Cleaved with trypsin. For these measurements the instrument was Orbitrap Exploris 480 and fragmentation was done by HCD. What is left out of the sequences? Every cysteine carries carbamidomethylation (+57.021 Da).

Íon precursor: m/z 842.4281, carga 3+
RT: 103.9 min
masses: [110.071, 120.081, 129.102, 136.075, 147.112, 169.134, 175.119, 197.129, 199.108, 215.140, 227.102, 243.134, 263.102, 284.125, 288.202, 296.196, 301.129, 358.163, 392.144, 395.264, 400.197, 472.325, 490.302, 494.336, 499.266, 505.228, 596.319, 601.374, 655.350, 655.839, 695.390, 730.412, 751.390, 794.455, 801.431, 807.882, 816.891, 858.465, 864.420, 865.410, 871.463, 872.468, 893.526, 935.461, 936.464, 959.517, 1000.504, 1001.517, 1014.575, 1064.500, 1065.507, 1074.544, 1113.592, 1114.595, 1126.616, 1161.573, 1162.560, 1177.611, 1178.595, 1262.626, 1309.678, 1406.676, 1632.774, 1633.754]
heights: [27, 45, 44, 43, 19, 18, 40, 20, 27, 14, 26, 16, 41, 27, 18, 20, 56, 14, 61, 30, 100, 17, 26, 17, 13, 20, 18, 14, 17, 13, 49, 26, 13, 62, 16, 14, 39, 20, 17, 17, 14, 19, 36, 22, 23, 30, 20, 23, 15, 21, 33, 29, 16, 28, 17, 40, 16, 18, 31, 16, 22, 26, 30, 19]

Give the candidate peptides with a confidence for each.
YHVPVVVVPEGSTSDTQEQ[Deamidated]AILR, confident

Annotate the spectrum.
175.12 is y1; 288.20 is y2; 472.33 is y4; 601.37 is y5; 730.41 is y6; 858.47 is y7; 959.52 is y8; 1074.54 is y9; 1161.57 is y10; 1262.63 is y11; 1406.68 is y13; 1632.77 is y15; 816.89 is y15++; 301.13 is b2; 400.20 is b3; 596.32 is b5; 695.39 is b6; 794.46 is b7; 893.53 is b8; 807.88 is y15-H2O++; 169.13 is int VP-CO; 197.13 is int VP; 199.11 is int PE-CO; 227.10 is int PE; 284.13 is int PEG; 296.20 is int VPV; 395.26 is int VPVV; 494.34 is int PVVVV; 110.07 is H immonium; 136.08 is Y immonium

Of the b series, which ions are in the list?
b2, b3, b5, b6, b7 and b8.

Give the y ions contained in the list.
y1, y2, y4, y5, y6, y7, y8, y9, y10, y11, y13 and y15.